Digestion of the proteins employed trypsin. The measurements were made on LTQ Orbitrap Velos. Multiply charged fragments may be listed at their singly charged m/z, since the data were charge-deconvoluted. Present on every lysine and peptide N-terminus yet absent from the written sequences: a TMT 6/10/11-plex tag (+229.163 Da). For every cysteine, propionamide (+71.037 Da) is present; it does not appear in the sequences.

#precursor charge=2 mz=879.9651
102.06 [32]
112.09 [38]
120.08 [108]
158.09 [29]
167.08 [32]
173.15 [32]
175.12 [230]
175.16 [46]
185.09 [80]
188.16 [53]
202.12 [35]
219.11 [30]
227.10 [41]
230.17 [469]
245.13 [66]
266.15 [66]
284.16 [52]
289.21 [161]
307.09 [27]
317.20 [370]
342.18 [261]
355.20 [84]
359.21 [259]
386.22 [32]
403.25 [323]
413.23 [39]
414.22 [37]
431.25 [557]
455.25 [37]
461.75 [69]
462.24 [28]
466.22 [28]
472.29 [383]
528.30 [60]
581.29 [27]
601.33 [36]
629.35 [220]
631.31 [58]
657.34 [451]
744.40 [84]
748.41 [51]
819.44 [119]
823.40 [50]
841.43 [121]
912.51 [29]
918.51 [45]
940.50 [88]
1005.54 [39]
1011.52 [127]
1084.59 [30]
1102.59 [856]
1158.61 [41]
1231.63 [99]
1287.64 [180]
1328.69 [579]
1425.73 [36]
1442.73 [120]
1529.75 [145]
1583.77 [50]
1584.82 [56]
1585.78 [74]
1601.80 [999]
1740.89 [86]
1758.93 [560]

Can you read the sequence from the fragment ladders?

The 2+ precursor at m/z 879.9651 corresponds to a neutral mass of 1757.916 Da.

y ions in order from the C-terminus, measured from water plus a proton (19.018):
y1 175.12: +156.10 = R
y3 359.21: +184.09 = possibly P + S (order not shown)
y4 472.29: +113.08 = L/I
y5 601.33: +129.04 = E
y6 748.41: +147.08 = F
y7 819.44: +71.03 = A
y8 918.51: +99.07 = V
y9 1005.54: +87.03 = S
y10 1102.59: +97.05 = P
y11 1231.63: +129.04 = E
y12 1328.69: +97.06 = P
y13 1442.73: +114.04 = N
The whole peptide (MH+) lies 316.19 above the last y ion, matching S with the terminal +229.16

From a start of one proton (1.007), the b ions read from the N-terminal end:
b1 317.20: +316.19 = S with the terminal +229.16
b2 431.25: +114.05 = N
b3 528.30: +97.05 = P
b4 657.34: +129.04 = E
b6 841.43: +184.09 = possibly P + S (order not shown)
b7 940.50: +99.07 = V
b8 1011.52: +71.02 = A
b9 1158.61: +147.09 = F
b10 1287.64: +129.03 = E
b? 1584.82: +297.18 = a gap of unknown composition
From the last b ion up to MH+ less water: 156.09 = R

Sequence with mass gaps: SNPEPSVAFEL<184.09>R. Each L may be isoleucine.

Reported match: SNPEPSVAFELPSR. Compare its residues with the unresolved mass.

PS accounts for the 184.09 gap (calc. 184.085).
The peptide's calculated mass is 1757.915 Da.

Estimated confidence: firm, 99%
Annotated peaks:
ion	m/z
y1	175.12
y3	359.21
y4	472.29
y5	601.33
y6	748.41
y7	819.44
y8	918.51
y9	1005.54
y10	1102.59
y11	1231.63
y12	1328.69
y13	1442.73
b1	317.20
b2	431.25
b3	528.30
b4	657.34
b6	841.43
b7	940.50
b8	1011.52
b9	1158.61
b10	1287.64
b13	1584.82
y1-NH3	158.09
y2-NH3	245.13
y3-NH3	342.18
y10-H2O	1084.59
b2-H2O	413.23
b2-NH3	414.22
a1	289.21
a2	403.25
a4	629.35
precursor	1758.93
int. PS-H2O	167.08
int. PS	185.09
int. AF	219.11
int. PE	227.10
int. PSV-H2O	266.15
int. PSV	284.16
int. PSVA	355.20
int. PSVAFE	631.31
immonium E	102.06
immonium R-NH3	112.09
immonium F	120.08
intact tag	230.17